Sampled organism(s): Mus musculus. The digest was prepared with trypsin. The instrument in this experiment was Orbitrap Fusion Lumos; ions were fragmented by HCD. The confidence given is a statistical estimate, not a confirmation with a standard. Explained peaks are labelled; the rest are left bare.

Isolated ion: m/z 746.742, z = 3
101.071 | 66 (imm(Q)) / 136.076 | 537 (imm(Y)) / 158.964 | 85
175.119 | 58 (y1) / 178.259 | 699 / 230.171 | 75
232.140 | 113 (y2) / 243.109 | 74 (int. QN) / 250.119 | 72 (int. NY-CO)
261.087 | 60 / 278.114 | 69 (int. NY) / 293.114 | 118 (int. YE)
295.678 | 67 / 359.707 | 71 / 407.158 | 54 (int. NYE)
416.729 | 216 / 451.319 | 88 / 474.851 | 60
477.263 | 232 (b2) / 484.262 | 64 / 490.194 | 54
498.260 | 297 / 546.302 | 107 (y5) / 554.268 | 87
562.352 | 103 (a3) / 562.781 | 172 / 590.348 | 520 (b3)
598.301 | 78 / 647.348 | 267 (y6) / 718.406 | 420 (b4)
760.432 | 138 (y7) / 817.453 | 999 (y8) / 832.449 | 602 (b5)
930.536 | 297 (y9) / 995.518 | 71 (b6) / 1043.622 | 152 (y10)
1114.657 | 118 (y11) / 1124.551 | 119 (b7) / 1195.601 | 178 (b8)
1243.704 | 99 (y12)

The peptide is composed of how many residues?
Residue count: 18.

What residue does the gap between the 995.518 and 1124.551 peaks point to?
Here the gap is 129.033, a match for glutamate (E) with its residue mass of 129.043.

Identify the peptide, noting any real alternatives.
* [+304.2071]-DGLQNYEALLGLTNLSGR (99%)

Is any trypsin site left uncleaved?
It has none.

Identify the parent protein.
Protein unc-45 homolog B (Unc45b, Q8CGY6), residues 732 to 749.